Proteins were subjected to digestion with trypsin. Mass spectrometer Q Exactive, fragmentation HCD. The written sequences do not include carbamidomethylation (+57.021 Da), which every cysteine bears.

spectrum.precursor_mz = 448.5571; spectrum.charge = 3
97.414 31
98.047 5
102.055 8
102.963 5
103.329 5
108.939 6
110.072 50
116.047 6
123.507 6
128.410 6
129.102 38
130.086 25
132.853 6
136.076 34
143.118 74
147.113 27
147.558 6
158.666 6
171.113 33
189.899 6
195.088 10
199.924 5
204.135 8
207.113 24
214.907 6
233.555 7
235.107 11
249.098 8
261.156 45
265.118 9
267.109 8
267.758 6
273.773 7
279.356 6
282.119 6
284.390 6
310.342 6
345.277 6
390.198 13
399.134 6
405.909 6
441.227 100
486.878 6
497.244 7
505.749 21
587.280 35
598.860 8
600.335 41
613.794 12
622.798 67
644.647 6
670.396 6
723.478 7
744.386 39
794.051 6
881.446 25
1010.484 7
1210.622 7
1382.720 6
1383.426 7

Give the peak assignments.
102.06: immonium E
110.07: immonium H
129.10: y1-H2O+
130.09: y1-NH3+
136.08: immonium Y
143.12: a2+
147.11: y1+
171.11: b2+
195.09: internal-HG
204.14: y2+
207.11: internal-AY-CO
235.11: internal-AY
249.10: internal-EH-H2O
261.16: y3+
267.11: internal-EH
282.12: internal-HGS
390.20: y4+
441.23: y9++
505.75: y10++
587.28: y11++
600.34: y6+
613.79: y12-H2O++
622.80: y12++
744.39: y8+
881.45: y9+
1010.48: y10+

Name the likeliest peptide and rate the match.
{"VAYEHGSPLEGGK": "99%"}

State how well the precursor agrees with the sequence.
The m/z should be 448.5579 in theory, so the error is -1.7 ppm.

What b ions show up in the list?
b2.

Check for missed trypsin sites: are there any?
The peptide contains none.